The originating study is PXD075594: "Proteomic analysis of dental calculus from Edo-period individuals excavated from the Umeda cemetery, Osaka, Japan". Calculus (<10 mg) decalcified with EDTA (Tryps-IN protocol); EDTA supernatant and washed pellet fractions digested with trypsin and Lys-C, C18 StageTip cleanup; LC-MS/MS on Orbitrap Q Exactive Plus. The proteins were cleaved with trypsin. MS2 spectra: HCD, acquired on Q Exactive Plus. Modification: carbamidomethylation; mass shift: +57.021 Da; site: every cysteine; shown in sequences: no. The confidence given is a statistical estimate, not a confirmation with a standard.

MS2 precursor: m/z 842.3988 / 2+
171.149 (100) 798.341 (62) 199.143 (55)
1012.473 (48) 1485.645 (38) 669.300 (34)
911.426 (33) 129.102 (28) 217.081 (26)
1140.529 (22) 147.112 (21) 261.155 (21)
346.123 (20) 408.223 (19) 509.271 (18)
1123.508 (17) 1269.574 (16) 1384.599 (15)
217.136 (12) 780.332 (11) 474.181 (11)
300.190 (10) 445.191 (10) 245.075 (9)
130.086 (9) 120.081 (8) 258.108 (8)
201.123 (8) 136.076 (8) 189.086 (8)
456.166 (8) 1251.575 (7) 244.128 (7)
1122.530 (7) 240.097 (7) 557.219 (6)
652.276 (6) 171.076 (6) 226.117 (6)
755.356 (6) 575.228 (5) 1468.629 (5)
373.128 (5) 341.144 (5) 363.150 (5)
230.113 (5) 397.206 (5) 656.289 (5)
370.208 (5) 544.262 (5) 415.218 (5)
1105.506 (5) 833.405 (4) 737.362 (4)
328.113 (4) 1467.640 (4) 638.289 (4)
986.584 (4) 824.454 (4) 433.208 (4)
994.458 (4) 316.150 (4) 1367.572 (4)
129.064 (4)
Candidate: unknown